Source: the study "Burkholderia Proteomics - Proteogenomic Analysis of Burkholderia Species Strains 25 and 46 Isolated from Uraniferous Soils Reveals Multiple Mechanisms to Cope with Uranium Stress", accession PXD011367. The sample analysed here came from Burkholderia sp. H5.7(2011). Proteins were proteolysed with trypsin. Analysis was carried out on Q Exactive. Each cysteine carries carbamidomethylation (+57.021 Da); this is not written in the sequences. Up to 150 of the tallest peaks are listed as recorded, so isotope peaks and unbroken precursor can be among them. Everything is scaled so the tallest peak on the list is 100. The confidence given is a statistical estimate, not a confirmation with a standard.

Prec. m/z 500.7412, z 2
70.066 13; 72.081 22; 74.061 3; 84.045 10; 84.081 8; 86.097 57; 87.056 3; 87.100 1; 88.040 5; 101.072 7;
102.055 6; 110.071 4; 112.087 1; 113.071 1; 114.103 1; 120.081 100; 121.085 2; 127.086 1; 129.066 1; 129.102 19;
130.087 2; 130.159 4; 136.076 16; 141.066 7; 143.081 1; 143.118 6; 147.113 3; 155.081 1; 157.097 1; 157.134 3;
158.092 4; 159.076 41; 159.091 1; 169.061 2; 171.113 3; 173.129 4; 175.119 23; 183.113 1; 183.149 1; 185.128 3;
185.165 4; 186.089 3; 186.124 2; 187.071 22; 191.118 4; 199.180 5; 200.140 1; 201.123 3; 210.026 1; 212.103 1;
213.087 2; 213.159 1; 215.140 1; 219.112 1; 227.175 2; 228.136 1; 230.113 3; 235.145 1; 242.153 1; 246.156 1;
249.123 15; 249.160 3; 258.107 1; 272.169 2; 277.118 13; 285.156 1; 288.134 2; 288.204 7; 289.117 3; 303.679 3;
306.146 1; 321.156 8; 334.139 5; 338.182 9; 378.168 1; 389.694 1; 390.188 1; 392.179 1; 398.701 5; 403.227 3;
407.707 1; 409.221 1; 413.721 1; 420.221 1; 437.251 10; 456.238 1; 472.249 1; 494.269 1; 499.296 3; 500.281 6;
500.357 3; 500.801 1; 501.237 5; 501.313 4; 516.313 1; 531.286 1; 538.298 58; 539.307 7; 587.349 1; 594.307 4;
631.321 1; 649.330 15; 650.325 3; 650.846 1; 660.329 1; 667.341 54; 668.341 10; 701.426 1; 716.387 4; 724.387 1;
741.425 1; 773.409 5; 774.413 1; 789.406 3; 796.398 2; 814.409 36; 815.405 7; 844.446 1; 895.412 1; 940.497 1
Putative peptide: DAFETVYR [99%]
Formula: C45H65N11O15
Theoretical neutral mass: 999.4662 Da
Explained intensity: 65%
Precursor neutral mass: 999.468 Da
Fragment annotation:
Imm-F: 120.081
y_4: 538.298
y_5: 667.341
a_2: 159.076
y_6: 814.409
y_1: 175.119
Imm-V: 72.081
b_2: 187.071
Imm-Y: 136.076
internal FE-CO: 249.123
y_5-H2O: 649.330
internal FE: 277.118
y_3: 437.251
y_5 M+1: 668.341
Imm-E-H2O: 84.045
y_2: 338.182
y_2-NH3: 321.156
y_6 M+1: 815.405
Imm-E: 102.055
a_1: 88.040
y_6-H2O++: 398.701
b_3: 334.139
internal TV-CO: 173.129
y_1-NH3: 158.092
internal AF-CO: 191.118
Imm-T: 74.061
internal TV: 201.123
y_6-H2O: 796.398
Imm-F M+1: 121.085
b_2-H2O: 169.061
Imm-R-NH3: 112.087
internal TV-H2O: 183.113
internal FET: 378.168
y_3-NH3: 420.221
internal AF: 219.112
y_6++: 407.707
a_3: 306.146